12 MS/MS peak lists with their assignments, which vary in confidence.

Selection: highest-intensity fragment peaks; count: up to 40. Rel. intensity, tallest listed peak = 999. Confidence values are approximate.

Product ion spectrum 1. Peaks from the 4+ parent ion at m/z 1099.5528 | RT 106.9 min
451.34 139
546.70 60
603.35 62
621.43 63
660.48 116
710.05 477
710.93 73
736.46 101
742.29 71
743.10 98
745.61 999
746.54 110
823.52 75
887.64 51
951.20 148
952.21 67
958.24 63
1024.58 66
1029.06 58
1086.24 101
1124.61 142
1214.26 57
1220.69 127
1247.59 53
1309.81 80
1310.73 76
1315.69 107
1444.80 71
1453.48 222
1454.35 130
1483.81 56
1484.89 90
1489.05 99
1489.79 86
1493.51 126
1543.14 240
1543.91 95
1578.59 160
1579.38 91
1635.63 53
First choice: [+304.2071]-STRPGSSDINVAPGEQGPDQEETNTLVANTSNSN[+0.9840]GLK[+304.2071] selected as M+1
Probability: 85%
Next best: none
Elemental formula: C169[13C]14H299N49[15N]4O71; Explained intensity: 63%; Precursor neutral mass: 4394.182 Da (M+1 peak)
Matched peaks:
y1	451.34
b8²⁺	546.70
b10²⁺	660.48
b11²⁺	710.05
y4	736.46
b12²⁺	745.61
y5	823.52
b16²⁺	951.20
y7	1024.58
b21²⁺	1214.26
y21²⁺	1247.59
y25²⁺	1453.48
y26²⁺	1489.05
b12	1489.79
b26²⁺	1493.51
b27²⁺	1543.14
b28²⁺	1578.59
b29²⁺	1635.63

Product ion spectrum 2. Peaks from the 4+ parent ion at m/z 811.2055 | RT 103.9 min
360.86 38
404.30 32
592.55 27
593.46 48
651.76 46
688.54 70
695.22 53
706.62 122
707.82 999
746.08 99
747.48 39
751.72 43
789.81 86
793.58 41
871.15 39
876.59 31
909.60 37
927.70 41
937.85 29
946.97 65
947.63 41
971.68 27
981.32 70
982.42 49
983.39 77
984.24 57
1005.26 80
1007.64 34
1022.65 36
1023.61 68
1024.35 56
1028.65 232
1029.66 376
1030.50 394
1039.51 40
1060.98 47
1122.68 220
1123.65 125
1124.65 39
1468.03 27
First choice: [+304.2071]-VITEEMN[+0.9840]GK[+304.2071]EISPGSGPGEIRK[+304.2071]
Probability: 90%
Next best: none
Elemental formula: C122[13C]21H240N30[15N]6O45S; Mass error: +2.6 ppm; Explained intensity: 49%; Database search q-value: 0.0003; Precursor neutral mass: 3240.793 Da
Matched peaks:
y3²⁺	360.86
b1	404.30
y14³⁺	688.54
y11²⁺	695.22
y15³⁺	707.82
y16³⁺	746.08
b4	747.48
y12²⁺	751.72
y17³⁺	789.81
b10²⁺	871.15
b5	876.59
b11²⁺	927.70
y21³⁺	946.97
b6	1007.64
b7	1122.68
b7 M+1	1123.65

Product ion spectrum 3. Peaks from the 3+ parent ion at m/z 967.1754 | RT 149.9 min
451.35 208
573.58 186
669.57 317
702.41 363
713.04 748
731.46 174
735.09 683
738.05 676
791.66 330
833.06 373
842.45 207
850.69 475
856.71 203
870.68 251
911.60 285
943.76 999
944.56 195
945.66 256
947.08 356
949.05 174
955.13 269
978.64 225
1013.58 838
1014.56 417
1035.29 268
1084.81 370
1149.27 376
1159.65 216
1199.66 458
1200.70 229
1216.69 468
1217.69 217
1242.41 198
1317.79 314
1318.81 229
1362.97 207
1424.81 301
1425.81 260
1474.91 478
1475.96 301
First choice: [+304.2071]-LQVEHPVTEMITGTDLVEWQLR selected as M+1
Probability: 80%
Next best: none
Precursor neutral mass: 2898.504 Da (M+1 peak)
Matched peaks:
b9²⁺	669.57
y5	731.46
b10²⁺	735.09
b11²⁺	791.66
b12-H2O²⁺	833.06
b12²⁺	842.45
b13²⁺	870.68
b5	911.60
y7	943.76
b15²⁺	978.64
b16²⁺	1035.29
b17²⁺	1084.81
b18²⁺	1149.27
y9	1159.65
y10	1216.69
y10 M+1	1217.69
b19²⁺	1242.41
y11	1317.79
y11 M+1	1318.81
b21²⁺	1362.97

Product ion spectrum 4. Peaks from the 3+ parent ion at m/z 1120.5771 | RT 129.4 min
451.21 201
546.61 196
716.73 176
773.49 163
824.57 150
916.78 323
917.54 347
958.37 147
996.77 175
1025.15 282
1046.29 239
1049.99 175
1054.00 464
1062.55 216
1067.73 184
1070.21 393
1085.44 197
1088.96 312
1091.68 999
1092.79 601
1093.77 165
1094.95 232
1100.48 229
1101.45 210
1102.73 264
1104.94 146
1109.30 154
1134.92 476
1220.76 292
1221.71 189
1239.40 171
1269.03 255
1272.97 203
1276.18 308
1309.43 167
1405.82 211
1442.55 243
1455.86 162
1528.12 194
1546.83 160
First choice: [+304.2071]-AYHEQLSVAEITN[+0.9840]AC[+57.0215]FEPANQMVK[+304.2071]
Probability: 35%
Next best: [+304.2071]-AYHEQLSVAEITNAC[+57.0215]FEPANQMVK[+304.2071] selected as M+1, 30%; [+304.2071]-AYHEQLSVAEITNAC[+57.0215]FEPAN[+0.9840]QMVK[+304.2071], 15%
Precursor neutral mass: 3358.709 Da
Matched peaks (first sequence):
y1	451.21
y7²⁺	546.61
b11²⁺	773.49
b14²⁺	916.78
y7	1091.68
y7 M+1	1092.79
b17²⁺	1134.92
y8	1220.76
y8 M+1	1221.71
b20²⁺	1276.18
b22²⁺	1405.82

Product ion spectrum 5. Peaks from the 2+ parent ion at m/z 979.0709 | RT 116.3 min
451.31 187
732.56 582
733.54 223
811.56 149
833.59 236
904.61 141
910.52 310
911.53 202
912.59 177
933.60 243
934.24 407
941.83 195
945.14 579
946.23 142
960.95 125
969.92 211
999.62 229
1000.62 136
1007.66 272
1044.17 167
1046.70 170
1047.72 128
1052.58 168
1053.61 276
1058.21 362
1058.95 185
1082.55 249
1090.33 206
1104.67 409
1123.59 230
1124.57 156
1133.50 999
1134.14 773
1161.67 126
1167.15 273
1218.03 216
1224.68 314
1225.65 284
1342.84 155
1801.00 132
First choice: [+304.2071]-SSFANVAAATPAIK[+304.2071] selected as M+1
Probability: 85%
Next best: none
Elemental formula: C76[13C]14H148N18[15N]4O25; Explained intensity: 34%; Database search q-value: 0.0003; Precursor neutral mass: 1956.127 Da (M+1 peak)
Matched peaks:
y1 or a2	451.31
y4	732.56
y4 M+1	733.54
b5	811.56
y5	833.59
y6	904.61
b6	910.52
b6 M+1	911.53
p-H2O²⁺	969.92
y8	1046.70
y8 M+1	1047.72
b8	1052.58
b9	1123.59
b9 M+1	1124.57
b10	1224.68
b10 M+1	1225.65

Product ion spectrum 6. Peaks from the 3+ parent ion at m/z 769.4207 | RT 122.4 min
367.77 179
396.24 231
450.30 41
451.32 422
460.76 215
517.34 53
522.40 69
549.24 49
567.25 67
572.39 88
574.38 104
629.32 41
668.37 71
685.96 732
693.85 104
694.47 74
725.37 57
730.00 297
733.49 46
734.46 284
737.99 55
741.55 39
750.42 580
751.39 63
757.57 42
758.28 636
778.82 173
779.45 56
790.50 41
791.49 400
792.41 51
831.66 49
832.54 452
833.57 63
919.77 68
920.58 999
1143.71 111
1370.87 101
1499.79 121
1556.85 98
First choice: [+304.2071]-VDVDVP[+15.9949]DVNIEGPDAK[+304.2071]
Probability: 55%
Next best: none
Precursor neutral mass: 2305.240 Da
Matched peaks:
y4²⁺	367.77
y5²⁺	396.24
y1	451.32
y6²⁺	460.76
y7²⁺	517.34
y2	522.40
y8²⁺	574.38
b10²⁺	693.85
b4	733.49
y4	734.46
y11²⁺	737.99
b11²⁺	758.28
y5	791.49
y5 M+1	792.41
b5	832.54
b5 M+1	833.57
y6	920.58
y12-NH3	1556.85

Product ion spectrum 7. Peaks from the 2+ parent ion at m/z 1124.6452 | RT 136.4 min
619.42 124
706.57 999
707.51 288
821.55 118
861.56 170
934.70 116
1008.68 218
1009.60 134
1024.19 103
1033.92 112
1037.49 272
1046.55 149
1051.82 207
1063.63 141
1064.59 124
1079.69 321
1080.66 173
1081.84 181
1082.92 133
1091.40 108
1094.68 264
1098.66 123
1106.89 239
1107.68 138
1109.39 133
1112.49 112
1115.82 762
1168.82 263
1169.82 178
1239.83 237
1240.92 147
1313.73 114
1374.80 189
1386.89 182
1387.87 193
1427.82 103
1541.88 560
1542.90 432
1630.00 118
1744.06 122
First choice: [+304.2071]-SLNNQFASFIDK[+304.2071]VR selected as M+1
Probability: 90%
Next best: [+304.2071]-SLNNQ[+0.9840]FASFIDK[+304.2071]VR, 5%
The extra dalton could be deamidation or an isotope peak.
Elemental formula: C89[13C]14H165N23[15N]4O28; Explained intensity: 60%; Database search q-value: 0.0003; Precursor neutral mass: 2247.276 Da (M+1 peak)
Matched peaks (first sequence):
b3	619.42
y3	706.57
y3 M+1	707.51
y4	821.55
b5	861.56
y5	934.70
b6	1008.68
b6 M+1	1009.60
b7	1079.69
b7 M+1	1080.66
y6	1081.84
y6 M+1	1082.92
y7	1168.82
y7 M+1	1169.82
y8	1239.83
y8 M+1	1240.92
b9	1313.73
y9	1386.89
y9 M+1	1387.87
b11	1541.88
b11 M+1	1542.90

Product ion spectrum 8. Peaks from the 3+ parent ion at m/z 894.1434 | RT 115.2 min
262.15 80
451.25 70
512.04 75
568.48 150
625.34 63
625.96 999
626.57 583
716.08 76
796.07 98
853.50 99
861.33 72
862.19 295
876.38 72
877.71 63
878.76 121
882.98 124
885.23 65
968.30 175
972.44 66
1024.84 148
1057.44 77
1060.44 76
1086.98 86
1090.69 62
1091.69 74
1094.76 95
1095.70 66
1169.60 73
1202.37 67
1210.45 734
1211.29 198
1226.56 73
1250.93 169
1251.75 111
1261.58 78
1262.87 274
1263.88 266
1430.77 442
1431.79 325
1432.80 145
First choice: [+304.2071]-K[+304.2071]VWLDPNETNEIANAN[+0.9840]SR
Probability: 80%
Next best: [+304.2071]-K[+304.2071]VWLDPNETN[+0.9840]EIANANSR, 10%; [+304.2071]-K[+304.2071]VWLDPNETNEIAN[+0.9840]ANSR, 5%
Localization is not certain.
Precursor neutral mass: 2679.408 Da
Matched peaks (first sequence):
y2	262.15
b3²⁺	512.04
b4²⁺	568.48
b5²⁺	625.96
y13²⁺	716.08
b8²⁺	796.07
b11²⁺	968.30
b12²⁺	1024.84
b13²⁺	1060.44
y10	1090.69
b16²⁺	1210.45
b5	1250.93
b5 M+1	1251.75
y13	1430.77
y13 M+1	1431.79

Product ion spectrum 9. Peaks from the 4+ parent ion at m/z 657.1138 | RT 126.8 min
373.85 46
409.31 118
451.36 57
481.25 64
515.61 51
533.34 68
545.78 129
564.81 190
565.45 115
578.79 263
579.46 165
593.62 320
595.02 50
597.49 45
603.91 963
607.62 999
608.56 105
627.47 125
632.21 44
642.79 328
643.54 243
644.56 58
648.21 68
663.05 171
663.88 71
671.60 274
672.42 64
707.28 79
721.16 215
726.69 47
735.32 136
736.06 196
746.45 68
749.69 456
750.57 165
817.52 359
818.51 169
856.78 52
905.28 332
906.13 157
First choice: [+304.2071]-VDINAPDVGVQGPDWH[+57.0215]LK[+304.2071]
Probability: 60%
Next best: [+304.2071]-VDINAPDVGVQGPD[+57.0215]WHLK[+304.2071], 10%
Localization is not certain.
Precursor neutral mass: 2624.426 Da
Matched peaks (first sequence):
y1	451.36
y6²⁺	578.79
b9²⁺	593.62
y13³⁺	603.91
y7²⁺	607.62
y14³⁺	627.47
b3	632.21
b10²⁺	642.79
y8²⁺	671.60
y9²⁺	721.16
b12²⁺	735.32
b4	746.45
y10²⁺	749.69
b5	817.52
b5 M+1	818.51
y12²⁺	856.78
y13²⁺	905.28

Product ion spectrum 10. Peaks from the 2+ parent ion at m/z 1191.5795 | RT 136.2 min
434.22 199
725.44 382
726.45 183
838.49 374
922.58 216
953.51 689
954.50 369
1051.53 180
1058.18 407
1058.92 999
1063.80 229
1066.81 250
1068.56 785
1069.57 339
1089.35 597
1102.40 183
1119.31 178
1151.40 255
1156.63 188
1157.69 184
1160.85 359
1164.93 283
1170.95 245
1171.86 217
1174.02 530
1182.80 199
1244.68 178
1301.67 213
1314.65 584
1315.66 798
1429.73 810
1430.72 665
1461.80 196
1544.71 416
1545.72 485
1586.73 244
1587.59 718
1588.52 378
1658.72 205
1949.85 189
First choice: [+304.2071]-EYQLN[+0.9840]DSAAYYLNDLER
Probability: 90%
Next best: none
Elemental formula: C99[13C]7H157N23[15N]2O37; Mass error: +4.1 ppm; Explained intensity: 47%; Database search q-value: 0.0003; Precursor neutral mass: 2381.144 Da
Matched peaks:
b1	434.22
b3	725.44
b3 M+1	726.45
b4	838.49
y7	922.58
b5	953.51
b5 M+1	954.50
b6-NH3	1051.53
b6	1068.56
b6 M+1	1069.57
y9	1156.63
p-H2O²⁺	1182.80
y11	1314.65
y12	1429.73
y12 M+1	1430.72
y13	1544.71
y13 M+1	1545.72

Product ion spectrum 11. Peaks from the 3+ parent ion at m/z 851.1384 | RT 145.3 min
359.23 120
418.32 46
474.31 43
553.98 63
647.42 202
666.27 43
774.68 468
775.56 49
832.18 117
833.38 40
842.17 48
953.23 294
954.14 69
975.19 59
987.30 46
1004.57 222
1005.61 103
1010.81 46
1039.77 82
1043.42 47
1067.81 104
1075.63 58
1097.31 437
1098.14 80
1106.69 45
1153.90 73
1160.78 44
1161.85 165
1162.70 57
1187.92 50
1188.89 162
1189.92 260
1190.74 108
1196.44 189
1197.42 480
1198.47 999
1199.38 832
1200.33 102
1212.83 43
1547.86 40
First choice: [+304.2071]-LNDLEDALQQ[+0.9840]AK[+304.2071]EDLAR
Probability: 60%
Next best: [+304.2071]-LNDLEDALQ[+0.9840]QAK[+304.2071]EDLAR, 35%
Localization is not certain.
Precursor neutral mass: 2550.393 Da
Matched peaks (first sequence):
y3	359.23
b1	418.32
y4	474.31
y7²⁺	553.98
b3	647.42
y11²⁺	774.68
y12²⁺	832.18
y14²⁺	953.23
b12²⁺	975.19
b6	1004.57
b6 M+1	1005.61
y15²⁺	1010.81
b13²⁺	1039.77
y16²⁺	1067.81
b7	1075.63
b14²⁺	1097.31
y7	1106.69
b15²⁺	1153.90
b16²⁺ or b8	1188.89
y11	1547.86

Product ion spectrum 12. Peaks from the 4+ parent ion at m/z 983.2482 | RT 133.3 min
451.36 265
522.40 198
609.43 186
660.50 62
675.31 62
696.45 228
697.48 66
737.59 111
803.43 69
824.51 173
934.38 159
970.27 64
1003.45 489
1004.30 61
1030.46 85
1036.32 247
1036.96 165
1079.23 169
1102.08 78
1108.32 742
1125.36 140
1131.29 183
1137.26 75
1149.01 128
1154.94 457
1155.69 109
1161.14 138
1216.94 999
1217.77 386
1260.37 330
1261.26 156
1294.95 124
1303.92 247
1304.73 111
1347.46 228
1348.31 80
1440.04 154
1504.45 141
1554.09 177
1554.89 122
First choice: not identified
Precursor neutral mass: 3928.964 Da

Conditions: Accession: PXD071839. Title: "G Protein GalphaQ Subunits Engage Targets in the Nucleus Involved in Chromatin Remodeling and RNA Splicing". The sample originates from Homo sapiens. Proximity labeling screen to identify signaling partners of the G protein alpha subunit Galphaq in HEK293A cells using TurboID fused to wild-type or constitutively active (Q209L) Galphaq, with a plasma membrane-targeted TurboID-CaaX as a non-specific control, each in triplicate. Biotinylated proteins were captured by streptavidin and quantified by TMT10plex multiplexed LC-MS/MS. Biotin labeling (500 µM, 1 h), streptavidin pulldown, on-bead trypsin digestion, TMT10plex labeling, high-pH reversed-phase fractionation into 8 fractions; nano-LC C18 on Orbitrap Fusion with multinotch SPS-MS3; Proteome Discoverer 2.4. Sample details: strain: HEK293A; material: cells; extract: streptavidin pulldown of biotinylated proteins; multiplexed conditions: Galphaq(Q209L)-TurboID, Galphaq(wild type)-TurboID, TurboID-CaaX control. The digesting enzyme was trypsin. These are CID spectra acquired on Orbitrap Fusion. MS2 resolution: low (0.5 m/z tolerance).